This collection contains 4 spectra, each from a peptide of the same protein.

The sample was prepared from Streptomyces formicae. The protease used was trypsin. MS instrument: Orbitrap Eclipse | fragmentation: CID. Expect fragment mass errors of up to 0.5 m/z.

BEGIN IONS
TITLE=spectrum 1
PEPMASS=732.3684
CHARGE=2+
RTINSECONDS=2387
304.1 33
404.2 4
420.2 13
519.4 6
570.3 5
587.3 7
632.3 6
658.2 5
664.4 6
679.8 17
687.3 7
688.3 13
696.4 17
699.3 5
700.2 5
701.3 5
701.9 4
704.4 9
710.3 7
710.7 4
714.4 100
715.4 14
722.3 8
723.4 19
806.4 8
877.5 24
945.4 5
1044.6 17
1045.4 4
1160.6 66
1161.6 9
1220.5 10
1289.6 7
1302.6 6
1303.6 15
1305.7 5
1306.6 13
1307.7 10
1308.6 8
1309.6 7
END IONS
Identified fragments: 304.1 is y2, 420.2 is b1, 519.4 is b2, 570.3 is y5-NH3, 587.3 is y5, 658.2 is y6, 723.4 is precursor-H2O^2, 806.4 is b5, 877.5 is b6, 945.4 is y9, 1044.6 is y10, 1160.6 is b9, 1161.6 is b9 iso1, 1289.6 is b10
Best candidate: [TMTpro]-DVSEAAPADER
Chance of being right: 99%
Could also be: none found

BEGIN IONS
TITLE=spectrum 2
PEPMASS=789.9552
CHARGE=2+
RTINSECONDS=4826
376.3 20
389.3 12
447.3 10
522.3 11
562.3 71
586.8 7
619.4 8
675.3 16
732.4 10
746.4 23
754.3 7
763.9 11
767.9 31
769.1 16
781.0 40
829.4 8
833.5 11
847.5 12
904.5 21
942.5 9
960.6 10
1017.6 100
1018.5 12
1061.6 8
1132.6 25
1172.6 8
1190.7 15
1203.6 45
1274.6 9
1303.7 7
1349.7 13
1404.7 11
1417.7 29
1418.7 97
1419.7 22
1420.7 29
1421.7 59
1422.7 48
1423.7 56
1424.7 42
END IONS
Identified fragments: 376.3 is b1, 389.3 is y3, 447.3 is b2, 562.3 is b3, 619.4 is y5, 675.3 is b4, 732.4 is y6, 746.4 is b5, 781.0 is precursor-H2O^2, 829.4 is b6-H2O, 833.5 is y7, 847.5 is b6, 904.5 is y8, 942.5 is b7-H2O, 960.6 is b7, 1017.6 is y9, 1018.5 is y9 iso1, 1061.6 is b8, 1132.6 is y10, 1172.6 is b9-H2O, 1190.7 is b9, 1203.6 is y11, 1303.7 is b10, 1404.7 is b11
Best candidate: [TMTpro]-AADLATLTEITR
Chance of being right: 99%
Could also be: none found

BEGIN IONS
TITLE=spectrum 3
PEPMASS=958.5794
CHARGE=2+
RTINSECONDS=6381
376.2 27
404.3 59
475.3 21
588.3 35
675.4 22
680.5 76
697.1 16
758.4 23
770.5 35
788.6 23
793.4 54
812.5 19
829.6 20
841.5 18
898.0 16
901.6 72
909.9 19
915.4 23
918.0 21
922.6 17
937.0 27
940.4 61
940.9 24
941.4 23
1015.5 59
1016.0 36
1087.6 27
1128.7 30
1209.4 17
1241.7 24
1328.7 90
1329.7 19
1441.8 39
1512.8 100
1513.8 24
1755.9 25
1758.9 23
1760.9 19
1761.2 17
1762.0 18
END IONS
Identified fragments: 376.2 is a1, 404.3 is b1, 475.3 is b2, 588.3 is y6, 675.4 is b4, 758.4 is y8, 770.5 is b5-H2O, 788.6 is b5, 812.5 is y9-NH3, 829.6 is y9, 901.6 is b6, 940.4 is b7-H2O or y10-H2O, 1015.5 is y11, 1087.6 is b8, 1128.7 is y12, 1241.7 is y13, 1328.7 is y14, 1329.7 is y14 iso1, 1441.8 is y15, 1512.8 is y16, 1513.8 is y16 iso1
Best candidate: [TMTpro]-VALSLLGEAAVATGALR
Chance of being right: 99%
Could also be: none found

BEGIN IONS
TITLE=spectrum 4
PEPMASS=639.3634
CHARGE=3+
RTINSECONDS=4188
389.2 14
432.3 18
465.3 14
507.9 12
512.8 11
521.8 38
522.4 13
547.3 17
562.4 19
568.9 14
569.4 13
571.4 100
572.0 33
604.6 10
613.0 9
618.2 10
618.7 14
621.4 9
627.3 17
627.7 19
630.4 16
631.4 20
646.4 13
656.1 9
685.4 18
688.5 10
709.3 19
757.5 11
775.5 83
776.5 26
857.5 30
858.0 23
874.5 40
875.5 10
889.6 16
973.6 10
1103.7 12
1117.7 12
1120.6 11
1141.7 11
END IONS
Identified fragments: 432.3 is y4, 465.3 is b8^2, 512.8 is b9-H2O^2, 521.8 is b9^2, 547.3 is y5, 562.4 is b10-H2O^2 or y11-H2O^2, 571.4 is y11^2 or b10^2, 631.4 is b4, 646.4 is y6, 685.4 is b12^2, 688.5 is b5, 757.5 is b6-H2O or y7-H2O, 775.5 is b6 or y7, 857.5 is y8-NH3, 874.5 is y8, 875.5 is y8 iso1, 1141.7 is y11 or b10
Best candidate: [TMTpro]-AVGVGSPGIVEVDGTVR
Chance of being right: 99%
Could also be: none found

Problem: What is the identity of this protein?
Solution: N-acetylglucosamine-6P-responsive transcriptional repressor NagC, ROK family (KY5_0415, A0A291Q1N2).

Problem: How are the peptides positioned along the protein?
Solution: AADLATLTEITR (26-37), DVSEAAPADER (116-126), AVGVGSPGIVEVDGTVR (150-166), VALSLLGEAAVATGALR (348-364).

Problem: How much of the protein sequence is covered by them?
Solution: They account for 57 of the protein's 385 residues (15%).